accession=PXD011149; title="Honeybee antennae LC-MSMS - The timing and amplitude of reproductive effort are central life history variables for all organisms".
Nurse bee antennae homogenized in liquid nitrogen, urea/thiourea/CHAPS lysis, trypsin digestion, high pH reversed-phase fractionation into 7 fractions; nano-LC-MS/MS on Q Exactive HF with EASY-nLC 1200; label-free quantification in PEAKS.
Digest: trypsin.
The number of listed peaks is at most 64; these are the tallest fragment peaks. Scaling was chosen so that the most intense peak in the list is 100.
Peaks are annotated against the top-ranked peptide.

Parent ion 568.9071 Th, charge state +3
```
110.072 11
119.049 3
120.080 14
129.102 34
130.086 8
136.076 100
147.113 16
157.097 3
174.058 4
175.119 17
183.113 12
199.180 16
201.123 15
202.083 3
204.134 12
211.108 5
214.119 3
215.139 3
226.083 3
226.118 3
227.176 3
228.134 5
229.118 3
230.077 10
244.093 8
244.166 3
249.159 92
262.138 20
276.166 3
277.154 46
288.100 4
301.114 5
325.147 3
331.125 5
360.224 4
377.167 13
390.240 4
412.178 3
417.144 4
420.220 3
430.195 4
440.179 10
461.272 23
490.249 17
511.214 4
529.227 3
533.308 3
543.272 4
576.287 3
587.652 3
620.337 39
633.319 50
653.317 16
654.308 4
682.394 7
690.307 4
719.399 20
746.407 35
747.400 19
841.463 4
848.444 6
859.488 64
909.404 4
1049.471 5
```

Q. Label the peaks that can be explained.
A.
129.102 → y1-H2O
130.086 → y1-NH3
136.076 → Y immonium
147.113 → y1
201.123 → a2
211.108 → b2-H2O
229.118 → b2
262.138 → y2
301.114 → internal-NDA
325.147 → b3-H2O
377.167 → y3
440.179 → b4-H2O
490.249 → y4
511.214 → b5-H2O
529.227 → b5
653.317 → y5

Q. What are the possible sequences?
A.
1) EVNDAYDNMYIDDK (prob. 99%)

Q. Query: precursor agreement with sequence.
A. Against the calculated m/z of 568.9068, the error is +0.6 ppm.

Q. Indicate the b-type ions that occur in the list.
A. b2 and b5.

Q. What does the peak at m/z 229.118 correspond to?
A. The peak at m/z 229.118 comes from b2, that is, the first 2 residues (EV), charge 1+.